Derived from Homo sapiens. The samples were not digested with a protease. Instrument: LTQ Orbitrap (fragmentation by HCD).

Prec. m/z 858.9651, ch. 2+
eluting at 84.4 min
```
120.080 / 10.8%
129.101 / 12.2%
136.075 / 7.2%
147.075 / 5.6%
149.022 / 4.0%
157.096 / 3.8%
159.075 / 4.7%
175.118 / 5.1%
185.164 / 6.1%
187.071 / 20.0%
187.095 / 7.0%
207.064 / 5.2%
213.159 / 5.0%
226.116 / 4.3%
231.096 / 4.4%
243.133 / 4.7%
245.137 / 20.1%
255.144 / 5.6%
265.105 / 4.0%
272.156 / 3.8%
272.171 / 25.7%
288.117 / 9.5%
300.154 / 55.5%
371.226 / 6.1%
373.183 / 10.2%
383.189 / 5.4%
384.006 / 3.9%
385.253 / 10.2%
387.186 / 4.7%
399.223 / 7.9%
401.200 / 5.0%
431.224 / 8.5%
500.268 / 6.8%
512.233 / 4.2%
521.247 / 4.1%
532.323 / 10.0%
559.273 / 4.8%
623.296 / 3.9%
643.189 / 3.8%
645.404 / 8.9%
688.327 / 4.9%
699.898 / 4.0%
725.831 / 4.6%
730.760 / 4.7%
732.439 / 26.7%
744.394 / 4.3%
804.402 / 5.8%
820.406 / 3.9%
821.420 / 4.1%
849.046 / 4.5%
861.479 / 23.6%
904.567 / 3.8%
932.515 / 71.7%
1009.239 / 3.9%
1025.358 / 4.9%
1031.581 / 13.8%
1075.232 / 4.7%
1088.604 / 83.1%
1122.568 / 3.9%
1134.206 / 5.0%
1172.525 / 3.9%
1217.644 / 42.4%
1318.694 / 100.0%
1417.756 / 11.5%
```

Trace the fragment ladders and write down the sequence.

The precursor at m/z 858.9651 with charge 2+ has a neutral mass of 1715.916 Da.

y ladder as read from the C-terminus, with water plus a proton (19.018) as the base:
y1 175.118: +156.100 = R
y2 272.171: +97.053 = P
y3 385.253: +113.082 = L/I
y4 532.323: +147.070 = F
y5 645.404: +113.081 = L/I
y6 732.439: +87.035 = S
y7 861.479: +129.040 = E
y8 932.515: +71.036 = A
y9 1031.581: +99.066 = V
y10 1088.604: +57.023 = G
y11 1217.644: +129.040 = E
y12 1318.694: +101.050 = T
y13 1417.756: +99.062 = V
End of the y ladder to MH+: 299.17 = a gap (could be L/I + W, in either order)

With a proton (1.007) as the starting point, the b ladder from the N-terminus reads:
b ion 187.071: +186.064 = a gap (could be W, or A + D, or E + G, in either order)
b ion 300.154: +113.083 = L/I
b ion 399.223: +99.069 = V
b ion 500.268: +101.045 = T

These singly charged ions give only part of the sequence: {186.064}LVTEGVAESLFLPR. Read L as L or I.

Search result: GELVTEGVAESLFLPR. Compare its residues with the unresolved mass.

GE weighs 186.064, for the gap of 186.064.
Calculated mass 1715.909 Da; observed 1715.916 Da.

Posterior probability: 99%
Fragment ions: {"y1": 175.118, "y2": 272.171, "y3": 385.253, "y4": 532.323, "y5": 645.404, "y6": 732.439, "y7": 861.479, "y8": 932.515, "y9": 1031.581, "y10": 1088.604, "y11": 1217.644, "y12": 1318.694, "y13": 1417.756, "b2": 187.071, "b3": 300.154, "b4": 399.223, "b5": 500.268, "y2-NH3": 255.144, "a2": 159.075, "a3": 272.156, "a4": 371.226, "GV-CO internal": 129.101, "GV internal": 157.096, "LV-CO internal": 185.164, "LV internal": 213.159, "TE internal": 231.096, "EL internal": 243.133, "TEG internal": 288.117, "VTEG internal": 387.186, "AESL internal": 401.200, "immonium F": 120.080}